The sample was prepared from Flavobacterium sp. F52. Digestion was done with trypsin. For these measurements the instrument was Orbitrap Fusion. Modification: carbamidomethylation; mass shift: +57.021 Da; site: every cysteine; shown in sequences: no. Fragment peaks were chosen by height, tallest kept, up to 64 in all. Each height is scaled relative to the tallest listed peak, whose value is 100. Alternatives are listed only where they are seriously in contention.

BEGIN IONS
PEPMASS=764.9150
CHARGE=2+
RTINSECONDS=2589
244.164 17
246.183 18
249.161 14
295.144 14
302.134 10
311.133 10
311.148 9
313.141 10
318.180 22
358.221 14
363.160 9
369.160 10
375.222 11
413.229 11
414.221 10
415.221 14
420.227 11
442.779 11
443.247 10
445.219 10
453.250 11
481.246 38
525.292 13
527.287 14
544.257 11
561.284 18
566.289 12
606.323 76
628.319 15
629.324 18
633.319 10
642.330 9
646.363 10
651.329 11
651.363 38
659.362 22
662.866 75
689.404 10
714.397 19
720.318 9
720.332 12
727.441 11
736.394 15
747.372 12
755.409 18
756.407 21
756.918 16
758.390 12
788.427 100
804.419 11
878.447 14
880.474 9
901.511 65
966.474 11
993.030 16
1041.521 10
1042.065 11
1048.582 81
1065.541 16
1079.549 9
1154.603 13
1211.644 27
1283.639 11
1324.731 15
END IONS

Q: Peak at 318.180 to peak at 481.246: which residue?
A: A residue mass of 163.063, that of tyrosine (Y), matches the observed gap of 163.066.

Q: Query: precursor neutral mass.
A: 1527.815 Da, the result of (m/z minus 1.00728) times 2.

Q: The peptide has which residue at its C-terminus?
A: It is lysine (K).

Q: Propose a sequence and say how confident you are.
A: GFIYFLHYLEVK - very strong

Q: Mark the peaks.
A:
246.18  y2
318.18  b3
375.22  y3
453.25  a4
481.25  b4
561.28  int(YFLH)
606.32  y9++
628.32  b5
633.32  b10-H2O++
642.33  b10++
651.36  y5
662.87  y10++
736.39  y11++
756.41  precursor-NH3++
788.43  y6
878.45  b7
901.51  y7
1041.52  b8
1048.58  y8
1154.60  b9
1211.64  y9
1283.64  b10
1324.73  y10

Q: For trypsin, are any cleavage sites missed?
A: No site was missed.

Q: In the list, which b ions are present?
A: b3, b4, b5, b7, b8, b9 and b10.